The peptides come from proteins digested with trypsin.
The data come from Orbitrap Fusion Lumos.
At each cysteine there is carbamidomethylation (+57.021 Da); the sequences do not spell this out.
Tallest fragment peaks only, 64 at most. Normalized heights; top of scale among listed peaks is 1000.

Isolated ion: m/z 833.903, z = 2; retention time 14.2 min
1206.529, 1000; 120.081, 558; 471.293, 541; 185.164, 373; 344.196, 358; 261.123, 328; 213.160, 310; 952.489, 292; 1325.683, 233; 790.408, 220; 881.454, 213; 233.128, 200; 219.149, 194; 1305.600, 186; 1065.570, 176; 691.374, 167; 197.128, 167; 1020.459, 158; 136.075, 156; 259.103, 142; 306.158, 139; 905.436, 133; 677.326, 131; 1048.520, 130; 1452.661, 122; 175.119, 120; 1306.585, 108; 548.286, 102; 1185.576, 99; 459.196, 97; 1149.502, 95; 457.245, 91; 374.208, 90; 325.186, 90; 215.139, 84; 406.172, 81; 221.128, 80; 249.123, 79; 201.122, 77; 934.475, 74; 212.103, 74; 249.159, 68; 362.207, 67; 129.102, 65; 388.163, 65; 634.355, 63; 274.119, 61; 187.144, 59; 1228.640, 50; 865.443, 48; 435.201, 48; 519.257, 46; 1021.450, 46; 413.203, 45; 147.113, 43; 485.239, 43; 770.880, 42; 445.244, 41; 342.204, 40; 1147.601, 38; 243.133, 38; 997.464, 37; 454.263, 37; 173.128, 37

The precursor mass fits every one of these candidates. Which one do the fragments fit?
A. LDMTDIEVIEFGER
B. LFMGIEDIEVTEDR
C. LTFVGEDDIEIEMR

C (LTFVGEDDIEIEMR). Matched ions (b and y): 1 for A, 2 for B and 14 for C.

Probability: 0.99
Annotated peaks: F immonium 120.081, y1 175.119, a2 187.144, b2-H2O 197.128, b2 215.139, internal TF-CO 221.128, internal IE 243.133, internal TF 249.123, y2 306.158, b3-H2O 344.196, b3 362.207, y3 435.201, y4 548.286, y5 677.326, y6 790.408, y7 905.436, y8 1020.459, y9 1149.502, y10 1206.529, y11 1305.600, y12 1452.661